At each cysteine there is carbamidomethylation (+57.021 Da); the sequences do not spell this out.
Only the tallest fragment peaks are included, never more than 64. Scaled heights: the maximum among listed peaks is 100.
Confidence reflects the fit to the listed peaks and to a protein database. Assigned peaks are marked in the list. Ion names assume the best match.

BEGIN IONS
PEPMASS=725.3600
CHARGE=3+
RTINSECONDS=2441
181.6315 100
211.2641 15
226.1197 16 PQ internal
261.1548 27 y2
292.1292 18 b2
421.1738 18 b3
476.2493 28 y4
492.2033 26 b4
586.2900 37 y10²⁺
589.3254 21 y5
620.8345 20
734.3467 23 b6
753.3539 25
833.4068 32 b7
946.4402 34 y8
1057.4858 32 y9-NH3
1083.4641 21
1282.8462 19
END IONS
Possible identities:
- YQEAIEVLGPQNENLSQNK (0.99)
Modified residues: none
Formula: C93H148N26O34
Theoretical neutral mass: 2173.0651 Da
Precursor error: -3.2 ppm
Explained intensity: 61%
Backbone bonds with an ion: 10 of 18
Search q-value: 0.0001
From protein: PtdIns3K complex I subunit atg38 (ATG38, Q05789)
Protein positions: 30-48
Residues the ladder does not order: Y1-Q2, I5-E6, L8-G9, P10-Q11, N12-N14, S16-Q17, N18-K19

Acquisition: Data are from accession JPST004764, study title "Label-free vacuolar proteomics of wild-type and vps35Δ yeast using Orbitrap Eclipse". The specimen is from Saccharomyces cerevisiae. Vacuole isolation from stationary-phase cells; digestion with the Preomics iST kit; label-free DDA on an Orbitrap Eclipse with FAIMS (-45/-65 V); Proteome Discoverer search against UniProt yeast, 1% FDR. Digested with trypsin. MS/MS on Orbitrap Eclipse, fragmentation by HCD.